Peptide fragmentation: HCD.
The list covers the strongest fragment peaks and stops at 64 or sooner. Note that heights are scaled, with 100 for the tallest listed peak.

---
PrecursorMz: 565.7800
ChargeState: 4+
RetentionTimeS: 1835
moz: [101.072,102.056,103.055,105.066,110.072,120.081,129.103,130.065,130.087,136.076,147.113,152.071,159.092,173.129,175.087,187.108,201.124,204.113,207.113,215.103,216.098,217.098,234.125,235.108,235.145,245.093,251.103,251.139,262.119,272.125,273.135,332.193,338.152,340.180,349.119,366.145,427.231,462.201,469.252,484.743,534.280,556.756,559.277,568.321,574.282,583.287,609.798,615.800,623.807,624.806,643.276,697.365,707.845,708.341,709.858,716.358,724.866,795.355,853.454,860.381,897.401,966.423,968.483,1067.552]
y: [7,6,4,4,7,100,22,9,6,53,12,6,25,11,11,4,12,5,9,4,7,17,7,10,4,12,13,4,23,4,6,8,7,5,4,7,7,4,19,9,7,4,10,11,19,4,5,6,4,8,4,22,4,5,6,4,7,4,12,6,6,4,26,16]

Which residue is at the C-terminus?
That is lysine (K).

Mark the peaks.
147.113 = y1 | 332.193 = y3 | 469.252 = y4 | 568.321 = y5 | 697.365 = y6 | 853.454 = y8 | 427.231 = y8^2 | 968.483 = y9 | 484.743 = y9^2 | 1067.552 = y10 | 534.280 = y10^2 | 129.103 = y1-H2O | 130.087 = y1-NH3 | 201.124 = y2-NH3 | 340.180 = y6-H2O^2 | 187.108 = internal VD-CO | 215.103 = internal VD | 272.125 = internal VDG | 101.072 = immonium Q | 102.056 = immonium E | 110.072 = immonium H | 120.081 = immonium F | 136.076 = immonium Y | 159.092 = immonium W

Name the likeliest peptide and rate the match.
DPEVQFKWYVDGVEVHNAK
ID confidence: confident, 99%

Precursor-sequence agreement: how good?
Calculated m/z 565.7813 implies an error of -2.3 ppm.

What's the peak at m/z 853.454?
You are looking at y8 at m/z 853.454, which corresponds to the last 8 residues (GVEVHNAK), charge 1+.

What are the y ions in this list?
y1, y3, y4, y5, y6, y8, y9 and y10.